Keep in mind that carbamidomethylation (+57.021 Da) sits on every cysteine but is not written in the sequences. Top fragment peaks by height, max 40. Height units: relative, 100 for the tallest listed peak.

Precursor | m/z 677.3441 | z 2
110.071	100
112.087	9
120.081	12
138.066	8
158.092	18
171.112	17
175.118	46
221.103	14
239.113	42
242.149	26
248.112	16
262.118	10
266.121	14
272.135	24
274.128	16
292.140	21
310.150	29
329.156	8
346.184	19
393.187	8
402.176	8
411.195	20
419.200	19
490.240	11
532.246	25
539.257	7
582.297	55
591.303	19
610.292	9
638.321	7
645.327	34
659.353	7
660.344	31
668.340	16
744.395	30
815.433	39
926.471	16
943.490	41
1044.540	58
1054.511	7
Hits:
1. ATHTQAVLGENGR (99%)
PTMs: none
Precursor error: -4.5 ppm
Share of listed intensity explained: 76%
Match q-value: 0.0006
Observed mass: 1352.674 Da
Residues whose order the peaks leave open: A1-T2, G9-E10, N11-G12
Fragment annotation: 110.071 is H immonium | 112.087 is R-NH3 immonium | 158.092 is y_1-NH3+ | 171.112 is internal AV | 175.118 is y_1+ | 221.103 is internal TH-H2O | 239.113 is internal TH | 292.140 is b_3-H2O+ | 310.150 is b_3+ | 329.156 is y_3-NH3+ | 346.184 is y_3+ | 393.187 is b_4-H2O+ | 411.195 is b_4+ | 532.246 is y_5+ | 539.257 is b_5+ | 582.297 is y_11-H2O++ | 591.303 is y_11++ | 610.292 is b_6+ | 645.327 is y_6+ | 668.340 is parent-H2O++ | 744.395 is y_7+ | 815.433 is y_8+ | 926.471 is y_9-NH3+ | 943.490 is y_9+ | 1044.540 is y_10+

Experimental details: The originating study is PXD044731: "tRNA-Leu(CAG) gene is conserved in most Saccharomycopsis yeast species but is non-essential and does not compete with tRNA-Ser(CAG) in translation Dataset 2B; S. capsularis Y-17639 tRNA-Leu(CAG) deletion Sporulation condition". Derived from Saccharomycopsis capsularis. The sample: strain: NRRL Y-17639; genotype: tRNA-Leu(CAG) deletion; material: cells; treatment: sporulation condition; medium: YM agar; time: 24 days at 25 °C. The proteins were cleaved with trypsin. The measurements used Q Exactive as the mass spectrometer and HCD for fragmentation.